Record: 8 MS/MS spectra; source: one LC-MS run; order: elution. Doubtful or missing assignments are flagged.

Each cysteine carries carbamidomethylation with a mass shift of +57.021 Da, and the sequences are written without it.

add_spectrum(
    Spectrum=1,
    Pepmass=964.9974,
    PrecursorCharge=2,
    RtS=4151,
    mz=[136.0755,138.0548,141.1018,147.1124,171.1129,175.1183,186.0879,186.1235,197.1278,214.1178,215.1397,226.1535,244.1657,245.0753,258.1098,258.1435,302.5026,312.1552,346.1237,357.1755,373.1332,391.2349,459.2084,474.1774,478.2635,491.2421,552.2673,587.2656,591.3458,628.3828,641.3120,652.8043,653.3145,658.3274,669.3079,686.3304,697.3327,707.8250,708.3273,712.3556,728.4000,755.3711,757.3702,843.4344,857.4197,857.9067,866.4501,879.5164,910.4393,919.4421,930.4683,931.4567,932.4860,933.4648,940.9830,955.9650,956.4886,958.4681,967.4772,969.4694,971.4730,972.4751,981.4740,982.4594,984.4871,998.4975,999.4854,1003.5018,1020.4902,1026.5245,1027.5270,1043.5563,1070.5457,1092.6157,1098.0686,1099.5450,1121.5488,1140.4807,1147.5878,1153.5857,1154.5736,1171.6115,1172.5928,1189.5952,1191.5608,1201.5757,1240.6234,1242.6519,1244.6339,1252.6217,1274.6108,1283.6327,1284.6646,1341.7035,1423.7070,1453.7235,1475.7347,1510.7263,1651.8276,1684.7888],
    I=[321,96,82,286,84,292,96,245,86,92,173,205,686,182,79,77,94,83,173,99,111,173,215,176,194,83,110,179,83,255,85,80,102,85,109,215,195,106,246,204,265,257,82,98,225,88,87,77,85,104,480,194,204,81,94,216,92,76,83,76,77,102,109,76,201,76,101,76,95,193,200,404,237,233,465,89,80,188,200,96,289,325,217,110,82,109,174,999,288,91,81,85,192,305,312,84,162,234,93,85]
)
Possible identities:
- LTDEQVAQLSDHLSFPK isolated at M+1 [near certain, 99%]
Mods: none; Formula: C85H134N22O29; Matched intensity: 44%; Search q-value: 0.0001; Residues whose order the peaks leave open: L1-T2, D3-E4
Labelled peaks:
y1: 147.1124
b2-H2O: 197.1278
b2: 215.1397
y2-H2O: 226.1535
y2: 244.1657
b3-H2O: 312.1552
internal TDE: 346.1237
internal EQV: 357.1755
internal DEQ: 373.1332
y3: 391.2349
b4: 459.2084
y4: 478.2635
b5: 587.2656
y5: 591.3458
b12 2+: 669.3079
b6: 686.3304
y6: 728.4000
b7: 757.3702
y7: 843.4344
y15 2+: 857.4197
y8: 930.4683
prec-NH3 2+: 955.9650
b9-NH3: 981.4740
b9: 998.4975
y9-NH3: 1026.5245
y9-NH3 isotope: 1027.5270
y9: 1043.5563
y10-H2O: 1153.5857
y10-NH3: 1154.5736
y10: 1171.6115
y11: 1242.6519
y12: 1341.7035
b15: 1684.7888

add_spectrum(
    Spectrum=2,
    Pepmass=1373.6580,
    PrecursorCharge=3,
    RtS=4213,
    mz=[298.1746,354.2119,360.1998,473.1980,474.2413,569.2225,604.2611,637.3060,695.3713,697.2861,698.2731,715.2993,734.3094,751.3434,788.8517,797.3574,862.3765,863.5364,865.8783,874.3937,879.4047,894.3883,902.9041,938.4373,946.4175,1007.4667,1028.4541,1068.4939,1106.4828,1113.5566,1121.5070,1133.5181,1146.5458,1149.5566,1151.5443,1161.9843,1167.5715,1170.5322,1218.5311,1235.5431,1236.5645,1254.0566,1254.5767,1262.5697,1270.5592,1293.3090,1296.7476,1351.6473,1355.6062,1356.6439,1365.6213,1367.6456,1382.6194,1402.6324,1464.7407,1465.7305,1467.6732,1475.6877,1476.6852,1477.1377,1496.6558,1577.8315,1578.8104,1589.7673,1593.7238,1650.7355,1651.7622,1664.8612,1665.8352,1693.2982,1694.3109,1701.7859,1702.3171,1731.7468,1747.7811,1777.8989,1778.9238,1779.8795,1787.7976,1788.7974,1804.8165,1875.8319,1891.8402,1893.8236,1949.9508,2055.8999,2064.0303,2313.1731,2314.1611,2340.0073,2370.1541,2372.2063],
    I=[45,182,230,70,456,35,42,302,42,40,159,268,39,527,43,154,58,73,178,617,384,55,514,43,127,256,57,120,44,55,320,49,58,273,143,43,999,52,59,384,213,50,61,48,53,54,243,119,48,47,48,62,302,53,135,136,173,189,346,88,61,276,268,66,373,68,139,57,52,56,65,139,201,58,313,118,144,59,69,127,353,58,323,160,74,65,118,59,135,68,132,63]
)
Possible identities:
- TQQDNQPQKVPSLLSLGNNYSGPGPNFNNQQNYNQGR isolated at M+2 [likely, 75%]
- TQQDNQPQKVPSLLSLGNN[+0.9840]YSGPGPNFNNQQNYNQGR isolated at M+1 [long shot, 10%]
- TQQDNQPQKVPSLLSLGN[+0.9840]NYSGPGPNFNNQQNYNQGR isolated at M+1 [long shot, 10%]
Labelled peaks (first sequence):
internal PSL: 298.1746
internal PQK: 354.2119
y3: 360.1998
b4: 473.1980
y4: 474.2413
b5-H2O: 569.2225
y5: 637.3060
b6-H2O: 697.2861
b6-NH3: 698.2731
b6: 715.2993
y6-NH3: 734.3094
y6: 751.3434
y13-NH3 2+: 788.8517
y13 2+: 797.3574
y7-NH3: 862.3765
y15-NH3 2+: 865.8783
y15 2+: 874.3937
y7: 879.4047
y16-NH3 2+: 894.3883
y16 2+: 902.9041
y17 2+: 946.4175
y8: 1007.4667
b9: 1068.4939
b20 2+: 1113.5566
y9: 1121.5070
b10-H2O: 1149.5566
y21-NH3 2+: 1161.9843
b10: 1167.5715
y10-NH3: 1218.5311
y10: 1235.5431
y23 2+: 1270.5592
b12: 1351.6473
y11: 1382.6194
b13: 1464.7407
y27 2+: 1475.6877
y12: 1496.6558
b14: 1577.8315
y13: 1593.7238
y14: 1650.7355
b15: 1664.8612
y31-NH3 2+: 1693.2982
y15: 1747.7811
y16-NH3: 1787.7976
y16-NH3 isotope: 1788.7974
y16: 1804.8165
y17: 1891.8402
b21: 2313.1731
b21 isotope: 2314.1611
y21: 2340.0073
b22: 2370.1541

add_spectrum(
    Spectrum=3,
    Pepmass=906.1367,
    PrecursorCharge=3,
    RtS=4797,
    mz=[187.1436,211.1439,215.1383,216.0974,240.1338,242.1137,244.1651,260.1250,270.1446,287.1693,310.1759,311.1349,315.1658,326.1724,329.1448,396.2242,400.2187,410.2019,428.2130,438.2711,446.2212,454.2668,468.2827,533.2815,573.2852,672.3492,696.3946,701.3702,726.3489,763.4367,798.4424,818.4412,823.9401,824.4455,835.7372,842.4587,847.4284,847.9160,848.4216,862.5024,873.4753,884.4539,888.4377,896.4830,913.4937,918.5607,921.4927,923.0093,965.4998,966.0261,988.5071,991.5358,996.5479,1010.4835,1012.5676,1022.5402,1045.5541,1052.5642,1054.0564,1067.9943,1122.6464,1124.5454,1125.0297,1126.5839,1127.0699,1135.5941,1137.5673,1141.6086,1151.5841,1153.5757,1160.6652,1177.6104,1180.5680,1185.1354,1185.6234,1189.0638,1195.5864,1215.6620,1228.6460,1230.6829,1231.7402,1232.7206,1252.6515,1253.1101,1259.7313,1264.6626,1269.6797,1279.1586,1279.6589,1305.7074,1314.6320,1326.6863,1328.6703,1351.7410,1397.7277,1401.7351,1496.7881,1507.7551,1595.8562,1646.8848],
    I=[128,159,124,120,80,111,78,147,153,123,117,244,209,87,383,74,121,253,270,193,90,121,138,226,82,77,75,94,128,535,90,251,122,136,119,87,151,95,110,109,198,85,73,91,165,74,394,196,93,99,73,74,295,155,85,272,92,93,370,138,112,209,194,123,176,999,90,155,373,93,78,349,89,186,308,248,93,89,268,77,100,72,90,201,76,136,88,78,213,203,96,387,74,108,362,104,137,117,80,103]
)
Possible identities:
- SATSVYDFVVNNIKGEEVPLDKYK isolated at M+1 [near certain, 99%]
Mods: none; Formula: C123H191N29O40; Matched intensity: 40%; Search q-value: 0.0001; Residues whose order the peaks leave open: S1-A2, N11-I13, G15-E16, P19-D21, Y23-K24
Labelled peaks:
b3-H2O: 242.1137
b3: 260.1250
y2: 310.1759
internal KGE: 315.1658
internal EVP: 326.1724
b4-H2O: 329.1448
b5-H2O: 428.2130
y3: 438.2711
b5: 446.2212
internal PLDK: 454.2668
y6: 763.4367
y14 2+: 823.9401
y14 2+ isotope: 824.4455
y7: 862.5024
y15 2+: 873.4753
y16 2+: 923.0093
y8: 991.5358
y17 2+: 996.5479
y18-NH3 2+: 1045.5541
y18 2+: 1054.0564
y19-H2O 2+: 1126.5839
y19-NH3 2+: 1127.0699
y19 2+: 1135.5941
y10: 1177.6104
y20 2+: 1185.1354
y21 2+: 1228.6460
y22 2+: 1279.1586
y22 2+ isotope: 1279.6589
y11: 1305.7074
y14: 1646.8848

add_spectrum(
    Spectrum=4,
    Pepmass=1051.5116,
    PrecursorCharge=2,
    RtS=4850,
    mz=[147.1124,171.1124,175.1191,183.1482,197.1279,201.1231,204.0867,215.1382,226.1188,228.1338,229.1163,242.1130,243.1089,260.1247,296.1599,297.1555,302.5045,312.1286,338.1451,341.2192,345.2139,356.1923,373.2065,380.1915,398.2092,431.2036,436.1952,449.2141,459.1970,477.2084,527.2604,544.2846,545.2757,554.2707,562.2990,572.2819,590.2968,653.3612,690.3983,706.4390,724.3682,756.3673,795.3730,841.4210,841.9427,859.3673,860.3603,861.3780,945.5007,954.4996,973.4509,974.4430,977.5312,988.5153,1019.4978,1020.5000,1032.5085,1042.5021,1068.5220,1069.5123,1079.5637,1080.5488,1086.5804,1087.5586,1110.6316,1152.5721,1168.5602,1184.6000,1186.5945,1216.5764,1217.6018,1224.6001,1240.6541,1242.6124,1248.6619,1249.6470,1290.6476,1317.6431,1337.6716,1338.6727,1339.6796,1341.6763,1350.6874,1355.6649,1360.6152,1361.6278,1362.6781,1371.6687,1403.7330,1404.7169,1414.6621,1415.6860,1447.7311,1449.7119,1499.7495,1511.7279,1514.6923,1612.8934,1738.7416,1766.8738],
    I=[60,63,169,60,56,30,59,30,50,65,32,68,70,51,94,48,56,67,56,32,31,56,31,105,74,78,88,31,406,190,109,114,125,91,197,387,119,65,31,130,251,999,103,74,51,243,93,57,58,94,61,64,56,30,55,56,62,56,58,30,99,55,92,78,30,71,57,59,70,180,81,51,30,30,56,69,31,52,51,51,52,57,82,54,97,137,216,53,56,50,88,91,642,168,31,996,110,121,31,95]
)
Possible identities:
- GGGGTFIPPTPFLPGGPDM[+15.9949]NR isolated at M+1 [very likely, 90%]
Mods: oxidation on M19; Formula: C94H141N25O28S; Matched intensity: 52%; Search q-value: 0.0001; Residues whose order the peaks leave open: G1-F6, P11-L13, G15-D18, M19-N20
Labelled peaks:
y1: 175.1191
internal PPT: 296.1599
b5-H2O: 312.1286
y3: 436.1952
a6: 449.2141
b6-H2O: 459.1970
b6: 477.2084
a7: 562.2990
b7-H2O: 572.2819
b7: 590.2968
internal PPTPFL: 653.3612
y14-CH4SO 2+: 724.3682
y14 2+: 756.3673
y8-CH4SO: 795.3730
y8: 859.3673
prec-NH3 2+: 1042.5021
y11-CH4SO: 1152.5721
y11: 1216.5764
y12: 1317.6431
b14: 1339.6796
y13: 1414.6621
y14-CH4SO: 1447.7311
y14: 1511.7279

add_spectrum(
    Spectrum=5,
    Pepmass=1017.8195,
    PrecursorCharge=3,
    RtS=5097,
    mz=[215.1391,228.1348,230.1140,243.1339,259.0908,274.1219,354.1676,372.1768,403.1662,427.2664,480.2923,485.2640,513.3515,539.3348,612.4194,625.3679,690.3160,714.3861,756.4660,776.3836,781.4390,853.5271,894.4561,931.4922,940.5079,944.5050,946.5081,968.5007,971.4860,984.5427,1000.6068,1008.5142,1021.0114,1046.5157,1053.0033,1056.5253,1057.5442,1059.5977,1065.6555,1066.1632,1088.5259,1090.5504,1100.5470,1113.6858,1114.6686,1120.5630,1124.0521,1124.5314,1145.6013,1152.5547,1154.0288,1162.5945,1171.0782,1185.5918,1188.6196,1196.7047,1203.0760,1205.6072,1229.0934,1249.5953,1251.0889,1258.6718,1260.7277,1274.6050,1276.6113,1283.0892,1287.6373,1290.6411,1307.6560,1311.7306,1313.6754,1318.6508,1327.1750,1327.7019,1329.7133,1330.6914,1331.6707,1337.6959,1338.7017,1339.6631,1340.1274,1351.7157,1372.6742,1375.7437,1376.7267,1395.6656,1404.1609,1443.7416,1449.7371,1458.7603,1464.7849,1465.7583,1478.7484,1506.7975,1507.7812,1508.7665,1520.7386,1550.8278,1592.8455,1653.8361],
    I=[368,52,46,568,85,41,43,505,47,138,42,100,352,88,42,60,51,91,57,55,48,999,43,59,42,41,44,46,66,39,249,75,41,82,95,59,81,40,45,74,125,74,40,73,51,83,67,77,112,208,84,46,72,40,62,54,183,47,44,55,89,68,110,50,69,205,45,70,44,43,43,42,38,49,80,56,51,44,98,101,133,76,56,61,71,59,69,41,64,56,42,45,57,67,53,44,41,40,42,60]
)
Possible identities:
- IEELCTGAAYCQFMDM[+15.9949]LFPGSVPLKR isolated at M+2 [near certain, 98%]
Mods: oxidation on M16; Formula: C134H209N33O40S4; Matched intensity: 59%; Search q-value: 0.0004; Residues whose order the peaks leave open: I1-E2, C11-Q12, G20-S21, P23-R26
Labelled peaks:
a2: 215.1391
internal TGA: 230.1140
b2: 243.1339
internal EE: 259.0908
internal LC: 274.1219
b3-H2O: 354.1676
b3: 372.1768
internal ELC: 403.1662
y8 2+: 427.2664
b4: 485.2640
y4: 513.3515
y5: 612.4194
y7: 756.4660
y8: 853.5271
y16 2+: 971.4860
y9: 1000.6068
y17-CH4SO 2+: 1021.0114
y17 2+: 1053.0033
y18-CH4SO 2+: 1056.5253
y18 2+: 1088.5259
y10: 1113.6858
y20-CH4SO 2+: 1120.5630
y19 2+: 1124.0521
y20 2+: 1152.5547
y21-CH4SO 2+: 1171.0782
y21 2+: 1203.0760
y22-CH4SO 2+: 1251.0889
y11: 1260.7277
y22 2+: 1283.0892
y12: 1375.7437
y24-NH3 2+: 1395.6656
y24 2+: 1404.1609
y13: 1506.7975
y14: 1653.8361

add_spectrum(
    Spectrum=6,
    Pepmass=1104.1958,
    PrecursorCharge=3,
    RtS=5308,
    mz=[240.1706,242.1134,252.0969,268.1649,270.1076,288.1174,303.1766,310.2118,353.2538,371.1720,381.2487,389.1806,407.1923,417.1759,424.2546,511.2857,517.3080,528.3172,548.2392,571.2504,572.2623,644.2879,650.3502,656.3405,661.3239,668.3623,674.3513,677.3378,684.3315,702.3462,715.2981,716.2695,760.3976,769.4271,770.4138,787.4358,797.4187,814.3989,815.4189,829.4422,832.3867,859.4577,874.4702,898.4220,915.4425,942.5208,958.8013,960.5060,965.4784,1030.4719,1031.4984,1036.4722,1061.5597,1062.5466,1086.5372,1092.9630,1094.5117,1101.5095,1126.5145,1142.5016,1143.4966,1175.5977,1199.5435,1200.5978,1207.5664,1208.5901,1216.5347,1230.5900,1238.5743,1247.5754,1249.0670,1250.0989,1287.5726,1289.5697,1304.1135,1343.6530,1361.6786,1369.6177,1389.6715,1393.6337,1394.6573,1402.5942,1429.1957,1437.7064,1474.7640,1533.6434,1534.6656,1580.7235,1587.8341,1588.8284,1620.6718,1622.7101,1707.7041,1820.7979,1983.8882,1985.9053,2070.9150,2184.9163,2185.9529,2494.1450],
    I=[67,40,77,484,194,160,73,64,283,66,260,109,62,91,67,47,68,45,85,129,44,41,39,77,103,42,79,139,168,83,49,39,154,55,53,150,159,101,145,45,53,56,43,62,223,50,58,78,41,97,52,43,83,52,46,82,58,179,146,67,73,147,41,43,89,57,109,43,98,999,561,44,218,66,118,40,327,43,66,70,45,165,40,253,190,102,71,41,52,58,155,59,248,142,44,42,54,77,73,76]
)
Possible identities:
- EGTFPGLIPLVNSYLSSMDADADTHCTIQR isolated at M+2 [near certain, 99%]
Mods: only the fixed ones; Formula: C142H222N38O49S2; Matched intensity: 56%; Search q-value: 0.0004; Residues whose order the peaks leave open: E1-T3, P5-L7, P9-L10, N12-Y14, T27-I28, Q29-R30
Labelled peaks:
internal PGL: 268.1649
b3-H2O: 270.1076
b3: 288.1174
y2: 303.1766
internal PLV: 310.2118
internal PGLI: 381.2487
b4-H2O: 417.1759
internal PLVN: 424.2546
internal PLVNS: 511.2857
y4: 517.3080
b6-H2O: 571.2504
y11 2+: 644.2879
a7: 674.3513
y5: 677.3378
b7-H2O: 684.3315
b7: 702.3462
a8: 787.4358
b8-H2O: 797.4187
y6: 814.3989
b8: 815.4189
y7-NH3: 898.4220
y7: 915.4425
y8: 1030.4719
y19 2+: 1092.9630
y9: 1101.5095
y20 2+: 1142.5016
y10: 1216.5347
y22-H2O 2+: 1238.5743
y22 2+: 1247.5754
y11: 1287.5726
y23 2+: 1304.1135
y12: 1402.5942
y26-NH3 2+: 1429.1957
y26 2+: 1437.7064
y13: 1533.6434
y14: 1620.6718
y15: 1707.7041
y16: 1820.7979
y19: 2184.9163
y22: 2494.1450

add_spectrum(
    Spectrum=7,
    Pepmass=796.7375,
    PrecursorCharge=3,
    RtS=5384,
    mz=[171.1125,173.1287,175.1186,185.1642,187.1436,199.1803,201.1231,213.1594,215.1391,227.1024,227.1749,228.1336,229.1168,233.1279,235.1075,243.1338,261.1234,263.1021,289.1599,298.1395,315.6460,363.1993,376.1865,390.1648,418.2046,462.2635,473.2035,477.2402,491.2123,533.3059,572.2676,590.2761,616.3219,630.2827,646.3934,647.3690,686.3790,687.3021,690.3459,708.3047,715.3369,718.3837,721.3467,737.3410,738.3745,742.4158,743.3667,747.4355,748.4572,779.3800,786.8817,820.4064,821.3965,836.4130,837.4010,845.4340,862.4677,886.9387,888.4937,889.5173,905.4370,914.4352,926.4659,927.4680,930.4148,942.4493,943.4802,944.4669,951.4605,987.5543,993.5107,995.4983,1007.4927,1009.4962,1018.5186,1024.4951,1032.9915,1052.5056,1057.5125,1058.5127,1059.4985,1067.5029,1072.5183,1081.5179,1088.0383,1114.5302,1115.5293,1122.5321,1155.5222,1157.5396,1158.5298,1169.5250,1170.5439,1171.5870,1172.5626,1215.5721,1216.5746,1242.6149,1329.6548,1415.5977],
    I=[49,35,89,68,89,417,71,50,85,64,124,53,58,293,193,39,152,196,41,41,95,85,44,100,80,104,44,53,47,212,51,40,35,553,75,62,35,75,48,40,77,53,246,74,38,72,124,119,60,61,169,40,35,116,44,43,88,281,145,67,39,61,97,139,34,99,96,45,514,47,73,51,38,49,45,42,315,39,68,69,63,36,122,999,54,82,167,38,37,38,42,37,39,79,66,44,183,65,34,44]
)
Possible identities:
- LIPYETVVSELEMDTIAVSTR + a sodium ion in place of a proton (+21.982 Da) (site open) [very likely, 90%]
Labelled peaks:
internal AV: 171.1125
internal TV-CO: 173.1287
y1: 175.1186
internal TI-CO: 187.1436
a2: 199.1803
internal TV: 201.1231
internal TI: 215.1391
b2: 227.1749
internal PY-CO: 233.1279
internal LE: 243.1338
internal PY: 261.1234
y3: 363.1993
internal PYE: 390.1648
y4: 462.2635
internal PYET: 491.2123
y5: 533.3059
y6: 646.3934
y19 3+: 721.3467
y13 2+: 737.3410
y7: 747.4355
y14 2+: 786.8817
y15 2+: 836.4130
y8-NH3: 845.4340
y8: 862.4677
y16 2+: 886.9387
y17-H2O 2+: 942.4493
y17 2+: 951.4605
y9: 993.5107
y18 2+: 1032.9915
y19-H2O 2+: 1072.5183
y19 2+: 1081.5179
y10: 1122.5321

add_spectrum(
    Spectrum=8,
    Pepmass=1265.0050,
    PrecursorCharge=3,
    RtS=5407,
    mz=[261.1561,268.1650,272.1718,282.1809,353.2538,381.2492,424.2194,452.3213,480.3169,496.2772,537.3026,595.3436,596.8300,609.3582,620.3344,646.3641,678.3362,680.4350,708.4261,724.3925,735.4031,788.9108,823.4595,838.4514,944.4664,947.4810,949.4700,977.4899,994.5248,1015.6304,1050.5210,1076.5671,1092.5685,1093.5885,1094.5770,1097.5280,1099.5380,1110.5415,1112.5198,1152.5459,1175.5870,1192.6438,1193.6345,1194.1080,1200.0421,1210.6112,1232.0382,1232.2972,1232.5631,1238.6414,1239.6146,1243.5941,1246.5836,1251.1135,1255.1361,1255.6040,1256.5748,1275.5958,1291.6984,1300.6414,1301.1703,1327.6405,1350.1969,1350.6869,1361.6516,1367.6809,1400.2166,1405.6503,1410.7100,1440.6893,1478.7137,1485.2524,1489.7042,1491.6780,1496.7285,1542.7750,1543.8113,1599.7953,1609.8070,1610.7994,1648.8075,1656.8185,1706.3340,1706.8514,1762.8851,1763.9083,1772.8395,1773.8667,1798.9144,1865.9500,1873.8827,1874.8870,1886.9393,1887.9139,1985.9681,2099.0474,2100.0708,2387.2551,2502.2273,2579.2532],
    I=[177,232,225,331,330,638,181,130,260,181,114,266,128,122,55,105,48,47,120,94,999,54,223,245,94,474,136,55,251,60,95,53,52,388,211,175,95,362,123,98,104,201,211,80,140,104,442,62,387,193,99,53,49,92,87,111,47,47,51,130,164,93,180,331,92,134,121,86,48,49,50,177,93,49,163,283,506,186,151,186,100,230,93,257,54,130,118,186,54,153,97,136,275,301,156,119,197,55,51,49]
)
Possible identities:
- VPALVDLDGNVVVDSTVIVN[+0.9840]YLEEKYPDPTLYNK [toss-up, 60%]
- VPALVDLDGNVVVDSTVIVNYLEEKYPDPTLYNK isolated at M+1 [long shot, 30%]
Labelled peaks (first sequence):
y2: 261.1561
b3: 268.1650
internal PAL: 282.1809
a4: 353.2538
b4: 381.2492
y3: 424.2194
a5: 452.3213
b5: 480.3169
internal PALVD: 496.2772
y4: 537.3026
b6: 595.3436
internal PALVDL: 609.3582
y5-H2O: 620.3344
a7: 680.4350
b7: 708.4261
y6: 735.4031
b8: 823.4595
y8: 947.4810
b10-NH3: 977.4899
b10: 994.5248
y17 2+: 1050.5210
b11-NH3: 1076.5671
b11: 1093.5885
y9: 1110.5415
b12: 1192.6438
y20 2+: 1194.1080
y10: 1238.6414
y23 2+: 1350.6869
y11: 1367.6809
y24 2+: 1400.2166
y12-H2O: 1478.7137
y12: 1496.7285
y28 2+: 1599.7953
y13: 1609.8070
y13 isotope: 1610.7994
y29-NH3 2+: 1648.8075
y30 2+: 1706.8514
y32 2+: 1798.9144
y15: 1887.9139
y17: 2100.0708
y21: 2502.2273

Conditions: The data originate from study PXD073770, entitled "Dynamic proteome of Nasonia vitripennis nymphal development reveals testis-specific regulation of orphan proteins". In terms of species, the sample is from Nasonia vitripennis. The proteins were cleaved with trypsin. Which instrument? Q Exactive HF.